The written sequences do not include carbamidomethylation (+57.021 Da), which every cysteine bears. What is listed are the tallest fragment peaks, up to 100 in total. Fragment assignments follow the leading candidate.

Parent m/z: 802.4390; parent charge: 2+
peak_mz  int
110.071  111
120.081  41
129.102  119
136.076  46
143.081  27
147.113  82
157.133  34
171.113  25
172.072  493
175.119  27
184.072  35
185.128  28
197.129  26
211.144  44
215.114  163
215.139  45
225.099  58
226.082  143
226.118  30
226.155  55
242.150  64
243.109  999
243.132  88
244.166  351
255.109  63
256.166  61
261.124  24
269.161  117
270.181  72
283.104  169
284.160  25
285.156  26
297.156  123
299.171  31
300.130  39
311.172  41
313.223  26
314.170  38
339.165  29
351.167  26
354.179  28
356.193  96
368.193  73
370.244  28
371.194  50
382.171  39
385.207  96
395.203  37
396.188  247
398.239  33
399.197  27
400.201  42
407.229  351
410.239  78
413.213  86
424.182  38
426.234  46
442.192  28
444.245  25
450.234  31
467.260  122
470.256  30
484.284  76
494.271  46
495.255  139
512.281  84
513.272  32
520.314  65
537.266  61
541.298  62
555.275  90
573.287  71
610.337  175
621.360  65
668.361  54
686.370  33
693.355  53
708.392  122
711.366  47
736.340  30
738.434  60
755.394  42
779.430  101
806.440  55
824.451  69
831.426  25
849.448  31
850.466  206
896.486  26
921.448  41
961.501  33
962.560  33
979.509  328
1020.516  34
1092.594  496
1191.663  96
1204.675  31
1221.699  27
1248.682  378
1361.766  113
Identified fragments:
147.113: y1 +K
244.166: y2 +P
407.229: y3 +Y
520.314: y4 +I
621.360: y5 +T
708.392: y6 +S
779.430: y7 +A
850.466: y8 +A
979.509: y9 +E
1092.594: y10 +I
1191.663: y11 +V
1248.682: y12 +G
1361.766: y13 +L
172.072: b2 +NG
243.109: b3 +A
356.193: b4 +L
413.213: b5 +G
512.281: b6 +V
896.486: b10
129.102: y1-H2O
226.155: y2-H2O
961.501: y9-H2O
225.099: b3-H2O
226.082: b3-NH3
339.165: b4-NH3
395.203: b5-H2O
396.188: b5-NH3
494.271: b6-H2O
495.255: b6-NH3
215.114: a3
143.081: internal-AA
157.133: internal-AL-CO
171.113: internal-LG
185.128: internal-AL
197.129: internal-TI-H2O
215.139: internal-TI
242.150: internal-GAL
243.132: internal-IE
261.124: internal-YP
270.181: internal-LGV
299.171: internal-GALG
314.170: internal-IEA
385.207: internal-IEAA
136.076: imm(Y)
Candidates, best first:
- NGALGVIEAASTIYPK | high, 99%
Modifications: none
Error: +1.1 ppm
Cleavages seen: 14 of 15
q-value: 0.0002
Neutral mass: 1602.863 Da

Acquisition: Proteolytic enzyme: trypsin. Measured on Orbitrap Exploris 480 (HCD).